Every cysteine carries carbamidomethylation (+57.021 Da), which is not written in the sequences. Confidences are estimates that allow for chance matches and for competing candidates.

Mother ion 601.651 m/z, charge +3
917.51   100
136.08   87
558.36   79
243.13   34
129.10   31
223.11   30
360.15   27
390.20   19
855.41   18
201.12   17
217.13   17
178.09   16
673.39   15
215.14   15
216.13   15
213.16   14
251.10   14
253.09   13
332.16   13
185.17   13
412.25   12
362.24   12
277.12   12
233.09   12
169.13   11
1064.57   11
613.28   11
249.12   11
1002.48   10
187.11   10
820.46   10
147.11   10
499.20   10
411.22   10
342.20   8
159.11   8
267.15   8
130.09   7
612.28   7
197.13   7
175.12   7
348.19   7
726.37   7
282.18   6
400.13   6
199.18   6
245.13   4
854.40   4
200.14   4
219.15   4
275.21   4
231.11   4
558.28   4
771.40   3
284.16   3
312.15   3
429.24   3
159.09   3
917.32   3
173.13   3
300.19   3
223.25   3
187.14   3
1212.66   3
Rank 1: YSVLEFFPFDPVSKK (prob. 99%)
Modifications: none
Explained intensity: 78%
Backbone bonds with an ion: 9 of 14
Protein's organism: Verticillium dahliae
Neutral mass: 1801.931 Da
Peak annotations:
917.51   100 "y8"
136.08   87 "imm(Y)"
558.36   79 "y5"
243.13   34 "internal LE"
129.10   31 "y1-H2O"
223.11   30 "a2"
360.15   27 "internal PFD"
390.20   19 "internal LEF"
855.41   18 "unknown"
201.12   17 "unknown"
217.13   17 "internal FP-CO"
178.09   16 "unknown"
673.39   15 "y6"
215.14   15 "internal LE-CO"
216.13   15 "internal SK"
213.16   14 "internal VL"
251.10   14 "b2"
253.09   13 "unknown"
332.16   13 "b3-H2O"
185.17   13 "internal VL-CO"
412.25   12 "internal PVSK"
362.24   12 "y3"
277.12   12 "internal EF"
233.09   12 "b2-H2O"
169.13   11 "internal PV-CO"
1064.57   11 "y9"
613.28   11 "unknown"
249.12   11 "internal EF-CO"
1002.48   10 "unknown"
187.11   10 "internal SV"
820.46   10 "y7"
147.11   10 "y1"
499.20   10 "unknown"
411.22   10 "unknown"
342.20   8 "internal VLE"
159.11   8 "internal SV-CO"
267.15   8 "unknown"
130.09   7 "y1-NH3"
612.28   7 "unknown"
197.13   7 "internal PV"
175.12   7 "unknown"
348.19   7 "unknown"
726.37   7 "unknown"
282.18   6 "internal SVL-H2O"
400.13   6 "unknown"
199.18   6 "unknown"
245.13   4 "internal FP"
854.40   4 "unknown"
200.14   4 "unknown"
219.15   4 "unknown"
275.21   4 "y2"
231.11   4 "unknown"
558.28   4 "unknown"
771.40   3 "unknown"
284.16   3 "internal PVS"
312.15   3 "internal DPV"
429.24   3 "internal SVLE"
159.09   3 "unknown"
917.32   3 "unknown"
173.13   3 "unknown"
300.19   3 "internal SVL"
223.25   3 "unknown"
187.14   3 "unknown"
1212.66   3 "unknown"

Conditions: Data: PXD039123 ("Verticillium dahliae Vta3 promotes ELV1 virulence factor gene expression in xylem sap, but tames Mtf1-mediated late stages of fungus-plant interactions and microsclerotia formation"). Organism(s): Verticillium dahliae JR2. The study examines how the transcription factor Vta3 of the tomato wilt fungus Verticillium dahliae controls virulence genes and the regulator Mtf1. For proteomics, GFP-Trap pull-downs from the wild type, a free-GFP strain and a Vta3-GFP strain tested whether Mtf1 co-purifies with Vta3. Recorded for this sample: strain: JR2; material: mycelium; medium: potato dextrose medium; time: 5 days growth; extract: GFP-Trap pull-down eluate. Cleaved with trypsin. Which instrument? Q Exactive HF. Fragments with a clear isotope pattern were recalculated as singly charged ions.